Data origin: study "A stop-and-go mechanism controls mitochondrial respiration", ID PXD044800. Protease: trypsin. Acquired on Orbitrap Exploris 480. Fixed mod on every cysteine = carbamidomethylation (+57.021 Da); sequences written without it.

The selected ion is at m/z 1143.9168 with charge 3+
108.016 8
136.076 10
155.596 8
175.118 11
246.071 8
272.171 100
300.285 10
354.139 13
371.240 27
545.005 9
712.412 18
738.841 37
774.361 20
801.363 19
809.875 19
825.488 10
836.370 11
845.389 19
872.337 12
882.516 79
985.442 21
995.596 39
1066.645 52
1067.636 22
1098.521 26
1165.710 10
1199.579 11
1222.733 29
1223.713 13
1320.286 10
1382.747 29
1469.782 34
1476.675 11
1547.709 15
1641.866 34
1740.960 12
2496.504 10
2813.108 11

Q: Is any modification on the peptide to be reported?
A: Yes, the peptide is modified: oxidation on M4.

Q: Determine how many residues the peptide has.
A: 33 amino acid residues.

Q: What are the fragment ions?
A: 175.118 y1+ | 272.171 y2+ | 371.240 y3+ | 712.412 y6+ | 825.488 y7+ | 882.516 y8+ | 995.596 y9+ | 1066.645 y10+ | 1165.710 y11+ | 1222.733 y12+ | 1382.747 y13+ | 1469.782 y14+ | 1641.866 y16+ | 1740.960 y17+ | 985.442 b9+ | 1098.521 b10+ | 1199.579 b11+ | 1476.675 b13+ | 738.841 b13++ | 1547.709 b14+ | 774.361 b14++ | 809.875 b15++ | 845.389 b16++ | 801.363 b15-NH3++ | 136.076 Imm-Y

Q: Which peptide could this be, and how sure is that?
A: SHPM(ox)STSQLLTNYAAAVTASCGVALGLNNLVPR
Match probability: 99%
Runners-up: n/a